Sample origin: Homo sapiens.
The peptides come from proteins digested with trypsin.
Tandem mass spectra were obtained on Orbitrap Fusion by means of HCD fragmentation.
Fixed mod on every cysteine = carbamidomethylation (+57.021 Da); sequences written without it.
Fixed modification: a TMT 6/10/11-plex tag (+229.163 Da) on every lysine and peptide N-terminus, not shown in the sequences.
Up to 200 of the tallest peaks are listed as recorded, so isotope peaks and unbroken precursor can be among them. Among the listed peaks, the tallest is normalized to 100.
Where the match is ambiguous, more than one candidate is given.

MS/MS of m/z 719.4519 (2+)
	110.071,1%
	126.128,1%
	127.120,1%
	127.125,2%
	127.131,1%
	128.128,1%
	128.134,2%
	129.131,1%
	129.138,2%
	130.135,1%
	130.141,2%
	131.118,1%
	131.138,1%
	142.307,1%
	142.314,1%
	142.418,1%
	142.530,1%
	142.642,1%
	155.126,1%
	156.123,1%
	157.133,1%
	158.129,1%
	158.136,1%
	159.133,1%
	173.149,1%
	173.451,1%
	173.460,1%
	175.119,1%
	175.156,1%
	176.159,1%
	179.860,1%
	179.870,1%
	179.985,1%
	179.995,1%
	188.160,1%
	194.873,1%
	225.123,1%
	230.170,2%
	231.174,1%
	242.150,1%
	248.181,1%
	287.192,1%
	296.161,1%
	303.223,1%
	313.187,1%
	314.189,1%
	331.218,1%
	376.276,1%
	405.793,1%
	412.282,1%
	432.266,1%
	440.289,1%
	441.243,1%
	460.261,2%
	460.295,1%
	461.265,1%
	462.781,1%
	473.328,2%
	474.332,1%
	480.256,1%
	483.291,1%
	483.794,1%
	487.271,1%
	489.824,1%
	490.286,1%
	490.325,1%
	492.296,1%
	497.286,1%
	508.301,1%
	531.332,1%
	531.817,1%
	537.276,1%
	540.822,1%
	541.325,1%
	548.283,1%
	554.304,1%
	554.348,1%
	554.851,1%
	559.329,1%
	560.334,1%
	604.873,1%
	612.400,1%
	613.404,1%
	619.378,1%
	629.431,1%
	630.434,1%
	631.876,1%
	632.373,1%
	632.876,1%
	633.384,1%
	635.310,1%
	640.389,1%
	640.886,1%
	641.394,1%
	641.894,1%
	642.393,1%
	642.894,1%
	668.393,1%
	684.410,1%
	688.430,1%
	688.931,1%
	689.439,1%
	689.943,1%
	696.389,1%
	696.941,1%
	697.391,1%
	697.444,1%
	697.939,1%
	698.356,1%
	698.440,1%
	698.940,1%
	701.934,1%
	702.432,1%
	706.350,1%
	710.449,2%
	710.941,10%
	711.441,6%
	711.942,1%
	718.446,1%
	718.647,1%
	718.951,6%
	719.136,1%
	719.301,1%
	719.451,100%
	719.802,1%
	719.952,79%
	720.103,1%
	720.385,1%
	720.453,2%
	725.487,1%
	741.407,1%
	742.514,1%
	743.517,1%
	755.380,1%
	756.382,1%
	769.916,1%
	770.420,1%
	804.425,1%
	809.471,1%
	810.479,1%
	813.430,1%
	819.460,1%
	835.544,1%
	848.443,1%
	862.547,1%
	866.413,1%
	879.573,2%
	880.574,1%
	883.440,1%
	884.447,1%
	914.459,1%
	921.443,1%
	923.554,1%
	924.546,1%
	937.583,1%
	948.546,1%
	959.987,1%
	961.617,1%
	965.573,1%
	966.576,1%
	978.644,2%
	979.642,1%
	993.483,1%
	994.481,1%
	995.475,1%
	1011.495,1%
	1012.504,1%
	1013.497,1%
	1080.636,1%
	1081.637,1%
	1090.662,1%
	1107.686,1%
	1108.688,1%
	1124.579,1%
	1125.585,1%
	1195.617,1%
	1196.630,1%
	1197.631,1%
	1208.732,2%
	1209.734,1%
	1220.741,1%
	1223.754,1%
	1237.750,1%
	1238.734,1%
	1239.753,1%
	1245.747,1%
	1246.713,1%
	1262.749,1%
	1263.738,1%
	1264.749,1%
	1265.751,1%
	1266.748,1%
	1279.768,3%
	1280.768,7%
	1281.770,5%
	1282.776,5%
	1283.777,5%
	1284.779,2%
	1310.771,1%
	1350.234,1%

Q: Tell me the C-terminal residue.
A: Lysine, K.

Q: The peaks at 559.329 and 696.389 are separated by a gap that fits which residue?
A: The residue matching the gap of 137.060 is histidine (H), residue mass 137.059.

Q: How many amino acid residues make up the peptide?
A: 8 amino acid residues.

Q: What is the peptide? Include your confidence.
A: TEVHIRPK (confidence 99%)

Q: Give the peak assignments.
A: 376.276 y1 +K, 473.328 y2 +P, 629.431 y3 +R, 742.514 y4 +I, 879.573 y5 +H, 440.289 y5++, 978.644 y6 +V, 489.824 y6++, 1107.686 y7 +E, 554.348 y7++, 331.218 b1 +T, 460.261 b2 +E, 559.329 b3 +V, 696.389 b4 +H, 809.471 b5 +I, 965.573 b6 +R, 483.291 b6++, 531.817 b7++ +P, 612.400 y3-NH3, 725.487 y4-NH3, 862.547 y5-NH3, 961.617 y6-NH3, 1090.662 y7-NH3, 948.546 b6-NH3, 303.223 a1, 432.266 a2, 531.332 a3, 668.393 a4, 937.583 a6, 710.449 prec-H2O++, 710.941 prec-NH3++, 719.451 prec++, 110.071 immonium H, 230.170 cleaved tag, 126.128 reporter ion, 127.120 reporter ion, 127.125 reporter ion, 127.131 reporter ion, 128.128 reporter ion, 128.134 reporter ion, 129.131 reporter ion, 129.138 reporter ion, 130.135 reporter ion, 130.141 reporter ion, 131.138 reporter ion, 231.174 cleaved tag isotope, 461.265 b2 isotope, 474.332 y2 isotope, 483.794 b6++ isotope, 490.325 y6++ isotope, 554.851 y7++ isotope, 560.334 b3 isotope, 613.404 y3-NH3 isotope, 630.434 y3 isotope, 697.391 b4 isotope, 711.441 prec-NH3++ isotope, 711.942 prec-NH3++ 2nd isotope, 719.952 prec++ isotope, 720.453 prec++ 2nd isotope, 743.517 y4 isotope, 810.479 b5 isotope, 880.574 y5 isotope, 966.576 b6 isotope, 979.642 y6 isotope, 1108.688 y7 isotope

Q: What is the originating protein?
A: Cytosol aminopeptidase (LAP3, P28838), residues 230 to 237.

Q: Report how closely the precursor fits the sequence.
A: m/z (calc) = 719.4507; error = +1.6 ppm.